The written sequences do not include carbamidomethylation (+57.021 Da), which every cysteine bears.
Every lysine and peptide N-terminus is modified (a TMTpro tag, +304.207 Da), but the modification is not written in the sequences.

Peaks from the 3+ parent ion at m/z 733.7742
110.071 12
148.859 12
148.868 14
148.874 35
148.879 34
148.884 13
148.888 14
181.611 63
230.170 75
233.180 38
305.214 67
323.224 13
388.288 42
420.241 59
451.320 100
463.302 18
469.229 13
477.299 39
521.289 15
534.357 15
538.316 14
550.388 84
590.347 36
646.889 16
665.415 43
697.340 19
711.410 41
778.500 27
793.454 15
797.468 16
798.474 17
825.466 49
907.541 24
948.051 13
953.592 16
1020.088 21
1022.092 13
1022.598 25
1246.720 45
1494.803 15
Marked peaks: 451.320: y1 +K, 550.388: y2 +V, 665.415: y3 +D, 778.500: y4 +I, 907.541: y5 +E, 1246.720: y8 +PEL, 420.241: b1 +D, 521.289: b2 +T, 953.592: b3 +K, 477.299: b3++, 590.347: b5++ +PE, 646.889: b6++ +L, 711.410: b7++ +E, 825.466: b9++ +ID, 469.229: PELE internal, 534.357: TK internal, 697.340: PELEID internal, 305.214: cleaved tag
Sequence: DTKPELEIDVK
Conf.: confident
Molecular formula: C80[13C]21H170N16[15N]6O30; Theoretical neutral mass: 2198.2980 Da; Bonds covered: 9 of 10; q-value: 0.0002; Protein match: Nibrin (NBN, O60934); Order not shown by the fragments: P4-E5

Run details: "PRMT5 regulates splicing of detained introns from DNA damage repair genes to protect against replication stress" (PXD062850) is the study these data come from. organism=Homo sapiens. Urea lysis, reduction and alkylation, chloroform-methanol precipitation, LysC/trypsin digestion, TMT labelling, basic pH reversed-phase fractionation (96 concatenated to 24, 12 analysed), LC-MS/MS on Orbitrap Eclipse. Sample conditions: material: Merkel cell carcinoma cells. Digested with trypsin. Note that the data were acquired on Orbitrap Eclipse with HCD fragmentation.